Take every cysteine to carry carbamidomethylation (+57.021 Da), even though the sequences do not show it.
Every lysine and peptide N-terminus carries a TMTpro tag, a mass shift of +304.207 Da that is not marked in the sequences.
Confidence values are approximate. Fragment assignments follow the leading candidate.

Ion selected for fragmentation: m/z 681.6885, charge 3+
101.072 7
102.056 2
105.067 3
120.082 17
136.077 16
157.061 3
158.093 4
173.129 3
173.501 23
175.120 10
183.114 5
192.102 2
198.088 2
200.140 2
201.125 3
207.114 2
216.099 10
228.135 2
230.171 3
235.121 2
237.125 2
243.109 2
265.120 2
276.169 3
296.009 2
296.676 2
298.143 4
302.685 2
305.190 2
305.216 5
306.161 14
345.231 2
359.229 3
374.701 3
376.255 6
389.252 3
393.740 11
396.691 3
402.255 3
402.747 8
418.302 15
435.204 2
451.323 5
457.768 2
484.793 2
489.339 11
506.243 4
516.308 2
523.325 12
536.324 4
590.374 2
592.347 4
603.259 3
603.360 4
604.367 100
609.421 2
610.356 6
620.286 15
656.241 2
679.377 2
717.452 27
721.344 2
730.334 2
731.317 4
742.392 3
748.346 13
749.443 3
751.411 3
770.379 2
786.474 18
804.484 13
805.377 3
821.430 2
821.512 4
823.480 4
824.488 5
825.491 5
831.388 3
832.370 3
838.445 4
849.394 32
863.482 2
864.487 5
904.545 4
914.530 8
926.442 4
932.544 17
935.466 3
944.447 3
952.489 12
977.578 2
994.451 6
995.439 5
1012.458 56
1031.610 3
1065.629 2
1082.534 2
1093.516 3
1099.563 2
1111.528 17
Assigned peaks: b3 604.367; y8 1012.458; y7 849.394; b4 717.452; b5-H2O 786.474; b6 932.544; y9 1111.528; immonium Y 136.077; y5 620.286; b1 418.302; y2 306.161; y6 748.346; b5 804.484; b2 489.339; int(SQ) 216.099; y1 175.120; b6-H2O 914.530; immonium Q 101.072; y8-H2O 994.451; y8-NH3 995.439; int(IS-H2O) 183.114; whole tag 305.216; y4 506.243; y1-NH3 158.093; y6-NH3 731.317; a6 904.545; b7 1031.610; y7-NH3 832.370; int(IS) 201.125; y9-H2O 1093.516; y7-H2O 831.388; int(IS-CO) 173.129; y5-NH3 603.259; int(YT) 265.120; int(YT-CO) 237.125; y6-H2O 730.334; int(QV-CO) 200.140; int(QN) 243.109; y3 435.204; immonium E 102.056; int(SQ-H2O) 198.088; int(QV) 228.135
Likeliest peptide: IADISQVYTQNAEMR (almost certain)
Modifications: only the fixed ones; Precursor mass error: +0.5 ppm; Matched intensity: 67%; Bonds covered: 14 of 14; Source protein: Proteasome subunit alpha type-6 (Psma6, Q9QUM9); Location: 118-132; Observed mass: 2042.044 Da; Residues whose order the peaks leave open: none

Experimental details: This sample is of Mus musculus origin. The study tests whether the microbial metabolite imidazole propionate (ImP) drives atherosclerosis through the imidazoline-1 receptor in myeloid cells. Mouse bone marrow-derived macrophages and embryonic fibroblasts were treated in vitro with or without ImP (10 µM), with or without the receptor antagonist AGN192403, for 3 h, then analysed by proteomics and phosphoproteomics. Proteins were digested with trypsin. MS2 spectra: HCD, acquired on Orbitrap Fusion.